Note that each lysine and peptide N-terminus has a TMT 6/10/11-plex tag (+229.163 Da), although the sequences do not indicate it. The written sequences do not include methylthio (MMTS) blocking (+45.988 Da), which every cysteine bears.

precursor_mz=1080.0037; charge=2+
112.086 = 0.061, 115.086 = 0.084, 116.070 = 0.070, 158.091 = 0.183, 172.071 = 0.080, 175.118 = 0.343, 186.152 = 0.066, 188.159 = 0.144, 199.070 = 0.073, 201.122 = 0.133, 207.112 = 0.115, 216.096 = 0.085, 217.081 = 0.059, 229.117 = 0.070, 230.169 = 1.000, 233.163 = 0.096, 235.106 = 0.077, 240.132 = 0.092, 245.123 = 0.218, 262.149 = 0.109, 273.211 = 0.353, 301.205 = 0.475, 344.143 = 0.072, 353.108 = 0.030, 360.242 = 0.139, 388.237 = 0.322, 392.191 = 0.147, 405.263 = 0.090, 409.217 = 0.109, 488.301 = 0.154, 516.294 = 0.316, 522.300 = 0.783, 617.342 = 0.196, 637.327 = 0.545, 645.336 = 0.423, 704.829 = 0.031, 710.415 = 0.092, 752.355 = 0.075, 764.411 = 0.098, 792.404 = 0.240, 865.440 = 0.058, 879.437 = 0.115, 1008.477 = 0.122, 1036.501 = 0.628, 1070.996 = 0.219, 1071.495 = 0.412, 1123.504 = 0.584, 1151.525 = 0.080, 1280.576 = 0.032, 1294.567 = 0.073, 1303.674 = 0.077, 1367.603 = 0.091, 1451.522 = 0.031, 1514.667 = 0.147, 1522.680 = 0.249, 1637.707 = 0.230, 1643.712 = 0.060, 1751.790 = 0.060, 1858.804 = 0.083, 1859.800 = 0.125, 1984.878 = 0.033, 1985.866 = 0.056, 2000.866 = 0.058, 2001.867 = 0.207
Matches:
* ASQEFSEDGNLDDIFSR, almost certain
Modifications: only the fixed ones
Monoisotopic mass: 2158.0017 Da
Precursor error: -4.1 ppm
Bond coverage: 15 of 16
Neutral mass: 2157.993 Da
Peak assignments:
* 230.169 = cleaved tag
* 522.300 = y4
* 1036.501 = y9
* 1123.504 = b8
* 637.327 = y5
* 301.205 = b1
* 645.336 = b4
* 1071.495 = precursor-17^2+
* 273.211 = a1
* 175.118 = y1
* 388.237 = b2
* 516.294 = b3
* 1522.680 = b12
* 792.404 = b5
* 1637.707 = b13
* 1070.996 = precursor-18^2+
* 245.123 = y2-17
* 617.342 = a4
* 158.091 = y1-17
* 488.301 = a3
* 1514.667 = y13
* 392.191 = y3-17
* 360.242 = a2
* 201.122 = internal LD-28
* 1859.800 = y16 13C
* 1008.477 = b7
* 207.112 = internal FS-28
* 879.437 = b6
* 262.149 = y2
* 409.217 = y3
* 764.411 = a5
* 1367.603 = y12
* 216.096 = internal SQ
* 1858.804 = y16
* 172.071 = internal GN
* 1151.525 = y10
* 235.106 = internal FS
* 752.355 = y6
* 199.070 = internal SE-18
* 1294.567 = b10
* 344.143 = internal LDD
* 229.117 = internal LD
* 112.086 = Imm-R-17
* 1643.712 = y14
* 217.081 = internal SE
* 865.440 = y7
* 1985.866 = b16 13C
* 1984.878 = b16
* 1280.576 = y11

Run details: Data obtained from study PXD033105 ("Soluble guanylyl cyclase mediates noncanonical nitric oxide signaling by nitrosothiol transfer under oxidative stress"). The study's record names Mus musculus and Rattus norvegicus. Protease used: trypsin. The measurements were made on Q Exactive HF.